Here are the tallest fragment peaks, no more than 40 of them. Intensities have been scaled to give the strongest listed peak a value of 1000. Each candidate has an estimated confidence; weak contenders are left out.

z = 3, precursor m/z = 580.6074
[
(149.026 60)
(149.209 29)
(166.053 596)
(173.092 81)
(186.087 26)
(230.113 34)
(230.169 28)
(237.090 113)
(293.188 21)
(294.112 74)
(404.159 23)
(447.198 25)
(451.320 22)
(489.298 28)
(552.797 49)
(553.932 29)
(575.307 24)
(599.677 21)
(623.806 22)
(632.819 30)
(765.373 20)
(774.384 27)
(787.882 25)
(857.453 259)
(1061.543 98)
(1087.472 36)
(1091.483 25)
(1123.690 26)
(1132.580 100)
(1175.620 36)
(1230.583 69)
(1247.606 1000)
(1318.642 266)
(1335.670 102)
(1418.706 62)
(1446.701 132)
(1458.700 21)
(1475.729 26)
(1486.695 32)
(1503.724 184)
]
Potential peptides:
#1 (tmtpro)-RHSGDFGADAQGAM(ox) - 99%
Calculated monoisotopic mass: 1738.8018 Da
Matched intensity: 82%
Source protein: Myoglobin (Mb, P04247)
Residues: 119-132
Neutral mass: 1738.800 Da
Termini: one end was not made by the enzyme
Annotated peaks:
166.05 y1
237.09 y2
294.11 y3
857.45 b5
1061.54 b7
1132.58 b8
1247.61 b9
1318.64 b10
1446.70 b11
1503.72 b12
787.88 b13^2+
173.09 y2-64
230.11 y3-64
404.16 y4-18
1230.58 b9-17
1486.70 b12-17
1418.71 a11
1475.73 a12
186.09 internal QG

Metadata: The sample was sourced from Mus musculus. Conditions of this sample: strain: C57BL/6J; genotype: wild type; mixed in run: ages 6, 15, 24 and 30 months. Enzymatic digestion was performed using trypsin. Note that the instrument was Orbitrap Fusion Lumos.